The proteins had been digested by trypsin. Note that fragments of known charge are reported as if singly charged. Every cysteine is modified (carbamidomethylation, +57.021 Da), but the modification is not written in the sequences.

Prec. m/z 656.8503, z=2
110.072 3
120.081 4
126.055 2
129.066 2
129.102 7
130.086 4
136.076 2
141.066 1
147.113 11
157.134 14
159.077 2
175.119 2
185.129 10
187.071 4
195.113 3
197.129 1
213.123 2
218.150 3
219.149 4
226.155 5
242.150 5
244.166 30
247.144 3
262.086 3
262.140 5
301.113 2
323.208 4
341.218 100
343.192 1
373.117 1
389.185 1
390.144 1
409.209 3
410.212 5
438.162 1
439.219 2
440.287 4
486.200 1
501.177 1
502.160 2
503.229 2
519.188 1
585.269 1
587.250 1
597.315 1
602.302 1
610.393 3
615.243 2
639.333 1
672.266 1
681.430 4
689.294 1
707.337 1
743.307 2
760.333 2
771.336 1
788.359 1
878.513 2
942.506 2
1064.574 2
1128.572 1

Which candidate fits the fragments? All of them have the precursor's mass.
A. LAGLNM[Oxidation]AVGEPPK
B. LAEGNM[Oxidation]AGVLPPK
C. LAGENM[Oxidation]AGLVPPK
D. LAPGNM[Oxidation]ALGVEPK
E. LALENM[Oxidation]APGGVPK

C
Match counts for b and y ions: 6 for A, 9 for B, 11 for C, 4 for D and 4 for E.

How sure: near certain
Fragment annotation: [(341.218, "y3"), (244.166, "y2"), (157.134, "a2"), (147.113, "y1"), (185.129, "b2"), (129.102, "y1-H2O"), (226.155, "y2-H2O"), (242.150, "b3"), (323.208, "y3-H2O"), (130.086, "y1-NH3"), (681.430, "y7"), (187.071, "GE internal"), (440.287, "y4"), (610.393, "y6"), (195.113, "PP internal"), (262.086, "NM[Oxidation] internal"), (743.307, "b8-NH3"), (615.243, "b6-NH3"), (301.113, "GEN internal"), (942.506, "y9"), (760.333, "b8"), (1064.574, "y11-CH4SO"), (159.077, "GE-CO internal"), (878.513, "y9-CH4SO"), (129.066, "AG internal"), (1128.572, "y11"), (197.129, "VP internal"), (390.144, "NM[Oxidation]AG internal"), (389.185, "M[Oxidation]AGL internal")]